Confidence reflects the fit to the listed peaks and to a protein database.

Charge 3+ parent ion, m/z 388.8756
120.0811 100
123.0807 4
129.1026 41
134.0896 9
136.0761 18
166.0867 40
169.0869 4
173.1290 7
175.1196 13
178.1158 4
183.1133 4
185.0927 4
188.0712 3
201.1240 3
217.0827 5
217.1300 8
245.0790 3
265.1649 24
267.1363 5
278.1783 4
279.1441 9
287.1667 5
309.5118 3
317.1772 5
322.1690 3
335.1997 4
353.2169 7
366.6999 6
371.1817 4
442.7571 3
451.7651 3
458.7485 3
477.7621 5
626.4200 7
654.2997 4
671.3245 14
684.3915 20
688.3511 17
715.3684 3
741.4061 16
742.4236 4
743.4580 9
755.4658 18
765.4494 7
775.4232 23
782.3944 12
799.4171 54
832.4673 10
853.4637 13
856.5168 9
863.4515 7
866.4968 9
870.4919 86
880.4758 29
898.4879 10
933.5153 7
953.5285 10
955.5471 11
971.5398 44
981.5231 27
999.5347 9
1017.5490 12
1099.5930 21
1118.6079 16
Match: DERRNKVTF, probability 99%
Chemical formula: C49H81N17O16; Monoisotopic mass: 1163.6047 Da; Error: +0.2 ppm; Intensity explained: 50%; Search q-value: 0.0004; Protein: Bromodomain-containing protein 9 (BRD9, Q9H8M2); Location: 374-382; Species: Homo sapiens
Fragment ions:
  166.09 y1
  267.14 y2
  245.08 b2
  279.14 b4++
  671.32 b5
  799.42 b6
  898.49 b7
  999.53 b8
  654.30 b5-NH3
  782.39 b6-NH3
  880.48 b7-H2O
  981.52 b8-H2O
  217.08 a2
  870.49 a7
  971.54 a8
  120.08 imm(F)

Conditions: The biological material was derived from Homo sapiens. Sample conditions: material: lung tumor tissue; clinical group: non-small cell lung carcinoma; extract: MHC class I immunoprecipitation (W6/32), eluted peptides. There was no protease digestion in this experiment. Mass spectrometer used: orbitrap.